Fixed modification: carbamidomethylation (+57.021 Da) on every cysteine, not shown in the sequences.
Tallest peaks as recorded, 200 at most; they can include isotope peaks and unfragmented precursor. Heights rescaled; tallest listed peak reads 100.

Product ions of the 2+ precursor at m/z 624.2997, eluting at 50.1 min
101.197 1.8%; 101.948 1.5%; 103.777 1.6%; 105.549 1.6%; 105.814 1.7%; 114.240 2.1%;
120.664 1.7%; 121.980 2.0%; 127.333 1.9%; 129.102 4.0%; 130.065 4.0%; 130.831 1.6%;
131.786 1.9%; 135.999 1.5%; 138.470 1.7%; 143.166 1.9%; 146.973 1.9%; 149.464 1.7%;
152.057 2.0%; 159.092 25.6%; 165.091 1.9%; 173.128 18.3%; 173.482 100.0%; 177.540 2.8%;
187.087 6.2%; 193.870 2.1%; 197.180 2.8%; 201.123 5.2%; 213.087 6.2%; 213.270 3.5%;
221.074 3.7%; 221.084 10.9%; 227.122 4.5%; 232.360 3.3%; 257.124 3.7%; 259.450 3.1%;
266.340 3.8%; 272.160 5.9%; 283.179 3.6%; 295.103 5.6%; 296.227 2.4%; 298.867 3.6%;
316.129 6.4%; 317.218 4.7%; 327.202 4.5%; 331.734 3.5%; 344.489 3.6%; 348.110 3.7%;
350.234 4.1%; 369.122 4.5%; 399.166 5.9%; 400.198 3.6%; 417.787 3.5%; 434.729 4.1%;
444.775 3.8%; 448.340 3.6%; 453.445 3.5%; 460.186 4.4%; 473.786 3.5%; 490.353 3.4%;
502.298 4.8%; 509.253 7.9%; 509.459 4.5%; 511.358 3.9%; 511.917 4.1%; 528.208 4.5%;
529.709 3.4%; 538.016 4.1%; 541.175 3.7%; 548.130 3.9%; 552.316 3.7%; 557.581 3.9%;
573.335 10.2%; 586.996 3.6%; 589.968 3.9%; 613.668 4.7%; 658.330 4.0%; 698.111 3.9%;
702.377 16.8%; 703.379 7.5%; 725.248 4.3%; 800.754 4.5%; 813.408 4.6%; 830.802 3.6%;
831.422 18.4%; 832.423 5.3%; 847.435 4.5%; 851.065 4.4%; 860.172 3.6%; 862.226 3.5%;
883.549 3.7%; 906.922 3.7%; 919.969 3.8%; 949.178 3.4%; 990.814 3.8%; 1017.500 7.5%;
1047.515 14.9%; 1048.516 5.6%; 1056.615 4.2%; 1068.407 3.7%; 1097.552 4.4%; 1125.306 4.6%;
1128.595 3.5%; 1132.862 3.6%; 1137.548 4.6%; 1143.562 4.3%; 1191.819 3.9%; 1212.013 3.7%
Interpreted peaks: 317.218 [y3]; 502.298 [y5]; 573.335 [y6]; 702.377 [y7]; 831.422 [y8]; 1017.500 [y9]; 509.253 [y9++]; 129.102 [y1-H2O]; 813.408 [y8-H2O]; 213.087 [b2-H2O]; 399.166 [b3-H2O]; 528.208 [b4-H2O]; 257.124 [internal ANA]; 159.092 [immonium W]; 703.379 [y7 13C]; 832.423 [y8 13C]
Suggested sequence: ETWEEANAAVK
Confidence: firm, 99%
Modifications: none
Chemical formula: C54H82N14O20
Intensity explained: 23%
Cleavages seen: 6 of 10
Protein match: Uncharacterized protein (CHLRE_06g285200v5, A8J286)
Residues: 149-159
Neutral mass: 1246.585 Da
Stretches of unproven order: E1-T2, N7-A8, A9-K11

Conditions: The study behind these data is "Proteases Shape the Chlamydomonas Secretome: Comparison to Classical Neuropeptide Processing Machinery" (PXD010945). Taxonomy: Chlamydomonas reinhardtii. Soluble mating secretome separated by SDS-PAGE, gel slices in-gel digested with trypsin; nanoUPLC C18 reversed-phase, 3-35% acetonitrile gradient, Orbitrap Fusion DDA; Mascot search. Recorded for this sample: material: soluble secretome of mating gametes; extract: SDS-PAGE gel slice, tryptic digest. Proteins were digested with trypsin. Tandem mass spectra were obtained on Orbitrap Fusion by means of HCD fragmentation.